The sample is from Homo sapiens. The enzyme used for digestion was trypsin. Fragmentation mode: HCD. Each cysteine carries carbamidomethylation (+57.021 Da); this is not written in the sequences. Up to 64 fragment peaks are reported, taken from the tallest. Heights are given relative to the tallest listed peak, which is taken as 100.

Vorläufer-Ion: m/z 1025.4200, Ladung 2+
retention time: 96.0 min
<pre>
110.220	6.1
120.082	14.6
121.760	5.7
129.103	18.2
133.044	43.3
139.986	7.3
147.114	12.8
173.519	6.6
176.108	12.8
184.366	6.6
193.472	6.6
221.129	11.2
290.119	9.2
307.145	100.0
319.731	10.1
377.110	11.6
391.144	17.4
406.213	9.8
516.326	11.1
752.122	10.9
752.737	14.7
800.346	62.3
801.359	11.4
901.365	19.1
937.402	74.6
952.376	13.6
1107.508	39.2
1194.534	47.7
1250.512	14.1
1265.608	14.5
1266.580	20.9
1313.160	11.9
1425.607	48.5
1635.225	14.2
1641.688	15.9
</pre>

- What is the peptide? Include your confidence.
  FTCSECASGIHSCFVCK
Chance of being right: 99%
Alternatives: none

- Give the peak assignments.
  {"307.145": "y2", "937.402": "y7", "800.346": "y6", "1425.607": "y12", "1194.534": "y10", "133.044": "imm C(cam)", "1107.508": "y9", "901.365": "y15 2+", "129.103": "y1-H2O", "391.144": "b3-H2O", "1641.688": "y14", "120.082": "imm F", "1250.512": "b11", "952.376": "b16 2+", "147.114": "y1", "221.129": "a2", "406.213": "y3", "290.119": "y2-NH3"}

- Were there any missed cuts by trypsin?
  None present.

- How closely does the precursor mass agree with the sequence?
  From the calculated m/z, 1025.4179, an error of +2.0 ppm follows.

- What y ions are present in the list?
  y1, y2, y3, y6, y7, y9, y10, y12, y14 and y15.

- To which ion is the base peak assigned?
  What appears at m/z 307.145 is y2, namely the last 2 residues (CK), charge 1+.